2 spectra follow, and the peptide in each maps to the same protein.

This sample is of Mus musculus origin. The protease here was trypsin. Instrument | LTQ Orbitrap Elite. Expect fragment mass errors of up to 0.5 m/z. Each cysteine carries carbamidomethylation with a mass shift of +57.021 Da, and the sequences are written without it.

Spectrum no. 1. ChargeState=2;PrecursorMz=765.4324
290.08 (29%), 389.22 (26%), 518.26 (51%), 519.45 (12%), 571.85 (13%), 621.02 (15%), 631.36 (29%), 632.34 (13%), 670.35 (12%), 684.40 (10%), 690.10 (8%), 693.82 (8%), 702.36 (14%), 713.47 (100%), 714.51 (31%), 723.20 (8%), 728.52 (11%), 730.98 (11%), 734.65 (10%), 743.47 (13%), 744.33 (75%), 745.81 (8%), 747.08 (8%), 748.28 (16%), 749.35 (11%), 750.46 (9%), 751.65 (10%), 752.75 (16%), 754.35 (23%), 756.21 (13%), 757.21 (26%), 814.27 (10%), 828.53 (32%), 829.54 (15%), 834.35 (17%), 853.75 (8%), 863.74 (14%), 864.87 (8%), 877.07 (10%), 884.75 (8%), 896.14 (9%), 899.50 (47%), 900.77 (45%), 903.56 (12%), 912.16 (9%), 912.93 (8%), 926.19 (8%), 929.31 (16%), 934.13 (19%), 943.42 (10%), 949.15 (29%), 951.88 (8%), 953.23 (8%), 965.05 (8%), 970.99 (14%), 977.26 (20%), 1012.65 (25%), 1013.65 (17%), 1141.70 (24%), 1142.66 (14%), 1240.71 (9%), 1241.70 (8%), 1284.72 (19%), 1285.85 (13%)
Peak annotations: y6 = 713.47; y7 +D = 828.53; y8 +A = 899.50; y9 +L = 1012.65; y10 +E = 1141.70; y11 +V = 1240.71; y11^2+ = 621.02; b2 +(+43.01)-FV = 290.08; b3 +V = 389.22; b4 +E = 518.26; b5 +L = 631.36; b6 +A = 702.36; b11 = 1284.72; b6-18 = 684.40; b4 13C = 519.45; b5 13C = 632.34; y6 13C = 714.51; y7 13C = 829.54; y9 13C = 1013.65; y10 13C = 1142.66; y11 13C = 1241.70; b11 13C = 1285.85
Peptide: (+43.01)-FVVELADPKLEVK, good, 85% or none of these, speculative, 15%

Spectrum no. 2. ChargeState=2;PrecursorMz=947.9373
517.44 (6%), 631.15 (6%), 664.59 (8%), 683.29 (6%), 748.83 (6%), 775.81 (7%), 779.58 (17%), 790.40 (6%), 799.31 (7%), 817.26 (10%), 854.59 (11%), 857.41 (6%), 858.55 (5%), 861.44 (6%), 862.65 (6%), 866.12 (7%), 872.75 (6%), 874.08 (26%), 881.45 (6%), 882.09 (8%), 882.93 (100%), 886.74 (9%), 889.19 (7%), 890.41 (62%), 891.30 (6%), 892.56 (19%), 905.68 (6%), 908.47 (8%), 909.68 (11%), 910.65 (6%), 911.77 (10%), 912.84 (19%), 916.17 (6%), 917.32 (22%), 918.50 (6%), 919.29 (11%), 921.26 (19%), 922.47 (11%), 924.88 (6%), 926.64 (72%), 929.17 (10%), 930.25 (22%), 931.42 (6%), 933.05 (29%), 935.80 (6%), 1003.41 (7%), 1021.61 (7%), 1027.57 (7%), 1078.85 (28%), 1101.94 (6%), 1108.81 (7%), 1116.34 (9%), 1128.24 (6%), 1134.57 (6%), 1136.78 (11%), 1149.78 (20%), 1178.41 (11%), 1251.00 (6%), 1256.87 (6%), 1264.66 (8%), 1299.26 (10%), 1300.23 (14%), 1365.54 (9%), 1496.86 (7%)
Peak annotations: y5 = 517.44; y6 +F = 664.59; y7 +D = 779.58; y8 +L = 892.56; y9 +E = 1021.61; y10 +G = 1078.85; y11 +A = 1149.78; y12 +D = 1264.66; y16^2+ = 854.59; y17^2+ +G = 882.93; b6 = 631.15; b8 +DA = 817.26; b10 +GE = 1003.41; b11 +L = 1116.34; b8-18 = 799.31; b9-17 = 857.41; y17-18^2+ or b9 = 874.08
Peptide: (+43.01)-SGEGQEDAGELDFSGLLK, good, 85% or none of these, speculative, 15%

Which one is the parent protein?
Myosin-binding protein C, slow-type (Mybpc1, A0A571BEN1).

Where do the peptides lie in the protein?
SGEGQEDAGELDFSGLLK (165-182), FVVELADPKLEVK (259-271).

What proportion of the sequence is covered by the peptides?
The coverage comes to 31 of 1139 residues, or 3%.